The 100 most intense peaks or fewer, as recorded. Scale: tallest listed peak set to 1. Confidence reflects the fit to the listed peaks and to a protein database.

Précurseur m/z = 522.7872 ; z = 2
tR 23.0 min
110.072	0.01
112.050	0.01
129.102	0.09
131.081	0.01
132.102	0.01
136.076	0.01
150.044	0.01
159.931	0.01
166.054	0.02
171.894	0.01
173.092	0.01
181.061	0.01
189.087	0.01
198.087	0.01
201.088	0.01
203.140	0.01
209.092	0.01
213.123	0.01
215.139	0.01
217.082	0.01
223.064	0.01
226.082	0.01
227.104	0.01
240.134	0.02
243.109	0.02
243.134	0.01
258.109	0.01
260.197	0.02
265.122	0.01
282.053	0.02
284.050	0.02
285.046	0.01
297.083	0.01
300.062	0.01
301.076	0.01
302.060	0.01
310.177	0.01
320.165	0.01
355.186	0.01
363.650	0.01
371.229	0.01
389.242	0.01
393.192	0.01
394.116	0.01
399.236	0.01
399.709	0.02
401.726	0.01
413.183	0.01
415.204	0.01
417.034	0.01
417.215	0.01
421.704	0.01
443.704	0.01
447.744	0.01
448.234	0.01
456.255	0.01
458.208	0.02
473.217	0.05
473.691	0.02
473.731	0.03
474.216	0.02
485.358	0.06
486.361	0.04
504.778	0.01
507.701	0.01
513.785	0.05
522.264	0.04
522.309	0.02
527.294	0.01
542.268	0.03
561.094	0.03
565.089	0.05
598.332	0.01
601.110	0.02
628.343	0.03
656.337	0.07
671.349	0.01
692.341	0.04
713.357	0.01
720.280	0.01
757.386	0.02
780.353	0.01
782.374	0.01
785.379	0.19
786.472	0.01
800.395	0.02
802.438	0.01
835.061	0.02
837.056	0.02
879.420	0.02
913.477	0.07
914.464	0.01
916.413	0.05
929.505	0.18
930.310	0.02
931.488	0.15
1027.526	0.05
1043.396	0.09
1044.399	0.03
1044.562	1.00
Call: IERQEEKL
P(correct): 99%
Other possibilities: n/a
Mods: none
Chemical formula: C44H77N13O16
Calculated monoisotopic mass: 1043.5611 Da
Bond coverage: 7 of 7
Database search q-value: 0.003
Protein: Calcium load-activated calcium channel (TMCO1, Q9UM00)
Residues: 120-127
Organism: Homo sapiens
Observed mass: 1043.560 Da
Identified fragments:
132.102 y1
215.139 a2
243.134 b2
260.197 y2
371.229 y3-18
389.242 y3
393.192 b6^2
399.236 b3
401.726 y6^2
448.234 b7-18^2
513.785 precursor-18^2
527.294 b4
628.343 a5
656.337 b5
757.386 a6
785.379 b6
802.438 y6
913.477 b7
914.464 y7-17
931.488 y7

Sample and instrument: Sample species: Homo sapiens. These peptides were analyzed without prior protease digestion. The instrument in this experiment was Orbitrap Ascend.